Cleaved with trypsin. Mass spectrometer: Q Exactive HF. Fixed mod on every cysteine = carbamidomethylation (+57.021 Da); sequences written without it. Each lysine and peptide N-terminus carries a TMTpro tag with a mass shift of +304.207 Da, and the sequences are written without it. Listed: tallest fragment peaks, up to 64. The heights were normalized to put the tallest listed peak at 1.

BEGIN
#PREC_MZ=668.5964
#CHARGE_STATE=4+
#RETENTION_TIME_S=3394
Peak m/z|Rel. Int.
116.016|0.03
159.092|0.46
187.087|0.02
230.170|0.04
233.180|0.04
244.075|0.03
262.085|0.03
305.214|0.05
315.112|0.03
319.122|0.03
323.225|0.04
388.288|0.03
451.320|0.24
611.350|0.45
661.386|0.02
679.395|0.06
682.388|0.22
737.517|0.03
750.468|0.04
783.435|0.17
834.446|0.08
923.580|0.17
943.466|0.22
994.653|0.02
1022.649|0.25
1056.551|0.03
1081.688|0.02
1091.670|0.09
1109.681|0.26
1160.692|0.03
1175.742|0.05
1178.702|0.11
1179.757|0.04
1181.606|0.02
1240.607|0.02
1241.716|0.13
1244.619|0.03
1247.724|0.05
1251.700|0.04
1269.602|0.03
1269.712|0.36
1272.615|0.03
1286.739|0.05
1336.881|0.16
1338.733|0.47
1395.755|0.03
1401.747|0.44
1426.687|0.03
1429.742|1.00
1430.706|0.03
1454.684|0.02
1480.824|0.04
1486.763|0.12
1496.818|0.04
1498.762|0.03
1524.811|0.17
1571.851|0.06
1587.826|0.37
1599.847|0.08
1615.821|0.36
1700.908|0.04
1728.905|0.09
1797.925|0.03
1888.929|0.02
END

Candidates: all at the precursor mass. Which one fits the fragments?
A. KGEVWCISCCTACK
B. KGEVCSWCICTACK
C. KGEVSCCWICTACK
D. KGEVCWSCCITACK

C; KGEVSCCWICTACK. Number of matched b and y ions: 10 for A, 13 for B, 15 for C and 10 for D.

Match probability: 0.99
Assigned peaks: 159.09 imm. W, 244.08 int(CT-H2O), 262.09 int(CT), 305.21 cleaved tag, 451.32 y1, 611.35 y2, 682.39 y3, 737.52 b1, 783.44 y4, 923.58 b3, 943.47 y5, 994.65 a4, 1022.65 b4, 1056.55 y6, 1081.69 a5, 1091.67 b5-H2O, 1109.68 b5, 1241.72 a6, 1251.70 b6-H2O, 1269.71 b6, 1401.75 a7, 1429.74 b7, 1587.83 a8, 1615.82 b8, 1700.91 a9, 1728.91 b9, 1888.93 b10